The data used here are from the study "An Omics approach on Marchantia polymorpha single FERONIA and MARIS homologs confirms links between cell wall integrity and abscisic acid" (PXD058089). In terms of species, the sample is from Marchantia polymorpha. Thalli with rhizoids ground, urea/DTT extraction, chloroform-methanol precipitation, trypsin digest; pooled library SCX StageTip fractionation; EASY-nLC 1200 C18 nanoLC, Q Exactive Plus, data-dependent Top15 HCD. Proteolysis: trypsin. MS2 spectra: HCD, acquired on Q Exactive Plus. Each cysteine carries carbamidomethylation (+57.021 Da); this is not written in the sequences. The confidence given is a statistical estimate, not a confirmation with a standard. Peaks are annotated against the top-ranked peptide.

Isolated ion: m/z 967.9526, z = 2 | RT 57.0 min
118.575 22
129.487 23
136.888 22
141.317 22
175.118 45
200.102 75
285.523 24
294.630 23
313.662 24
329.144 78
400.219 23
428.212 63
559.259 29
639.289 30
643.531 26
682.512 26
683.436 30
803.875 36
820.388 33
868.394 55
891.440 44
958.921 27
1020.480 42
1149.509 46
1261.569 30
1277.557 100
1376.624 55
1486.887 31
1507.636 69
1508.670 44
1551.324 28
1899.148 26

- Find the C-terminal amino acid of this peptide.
  It is arginine (R).

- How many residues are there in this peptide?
  Peptide length = 16 residues.

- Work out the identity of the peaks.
  * 1277.56 = y10
* 329.14 = b3
* 200.10 = b2
* 428.21 = b4
* 1376.62 = y11
* 868.39 = y14(2+)
* 1149.51 = y9
* 175.12 = y1
* 891.44 = y7
* 1020.48 = y8
* 803.88 = y13(2+)
* 820.39 = y6
* 639.29 = y10(2+)
* 559.26 = b5
* 400.22 = a4

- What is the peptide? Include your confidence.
  * AQEVMVQEEAEEMQKR | high, 99%

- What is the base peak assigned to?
  The peak at m/z 1277.557 is y10: the last 10 residues (QEEAEEMQKR), charge 1+.

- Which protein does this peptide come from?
  signal-recognition-particle GTPase (AXG93_620s1190, A0A176VSE4), residues 522 to 537 (other genes whose proteins hold it: 1).

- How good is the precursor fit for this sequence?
  We calculate m/z 967.9510, so the error is +1.7 ppm.